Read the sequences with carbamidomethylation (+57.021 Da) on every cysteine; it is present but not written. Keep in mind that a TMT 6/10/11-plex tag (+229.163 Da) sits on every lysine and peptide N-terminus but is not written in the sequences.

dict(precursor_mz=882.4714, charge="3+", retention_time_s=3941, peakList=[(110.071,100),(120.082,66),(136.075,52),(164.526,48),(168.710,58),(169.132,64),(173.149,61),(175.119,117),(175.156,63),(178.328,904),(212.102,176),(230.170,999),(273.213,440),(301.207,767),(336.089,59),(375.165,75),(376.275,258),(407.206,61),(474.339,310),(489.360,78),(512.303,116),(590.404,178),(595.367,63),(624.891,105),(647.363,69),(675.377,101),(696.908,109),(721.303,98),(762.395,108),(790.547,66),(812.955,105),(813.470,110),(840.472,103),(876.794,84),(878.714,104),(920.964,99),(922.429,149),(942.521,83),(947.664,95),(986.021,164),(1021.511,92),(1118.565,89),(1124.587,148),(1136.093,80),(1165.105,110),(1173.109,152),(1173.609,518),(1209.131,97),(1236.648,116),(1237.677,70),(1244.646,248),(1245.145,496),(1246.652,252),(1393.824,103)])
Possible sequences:
1) APNYSCVMTGSWDKTLK: 99%
Mods: only the fixed ones
Formula: C109[13C]12H192N25[15N]3O33S2
Calculated mass: 2644.3962 Da
Error: -1.4 ppm
Matched intensity: 52%
Bonds covered: 13 of 16
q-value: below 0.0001
Residues whose order the peaks leave open: M8-T9, G10-S11, W12-D13
Interpreted peaks:
* 136.075 = imm(Y)
* 230.170 = intact tag
* 273.213 = a1
* 301.207 = b1
* 375.165 = internal-PNY
* 376.275 = y1
* 474.339 = y4 2+
* 489.360 = y2
* 512.303 = b3
* 590.404 = y3
* 624.891 = y6 2+
* 675.377 = b4
* 696.908 = y8 2+
* 721.303 = internal-PNYSCV
* 762.395 = b5
* 812.955 = y10 2+
* 876.794 = precursor-NH3 3+
* 922.429 = b6
* 942.521 = y12 2+
* 947.664 = y4
* 986.021 = y13 2+
* 1021.511 = b7
* 1124.587 = y15 2+
* 1173.109 = y16 2+

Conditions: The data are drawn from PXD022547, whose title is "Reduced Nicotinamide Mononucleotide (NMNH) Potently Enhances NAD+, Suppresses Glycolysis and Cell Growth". Taxonomy: Homo sapiens. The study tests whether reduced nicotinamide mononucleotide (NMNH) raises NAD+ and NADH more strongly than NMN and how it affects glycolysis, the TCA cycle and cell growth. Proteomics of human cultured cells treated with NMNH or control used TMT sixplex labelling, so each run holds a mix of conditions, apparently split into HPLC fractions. Recorded for this sample: material: cultured cells. Proteins were cut into peptides with trypsin. Peptides were fragmented with HCD and the spectra were recorded on Orbitrap Fusion Lumos.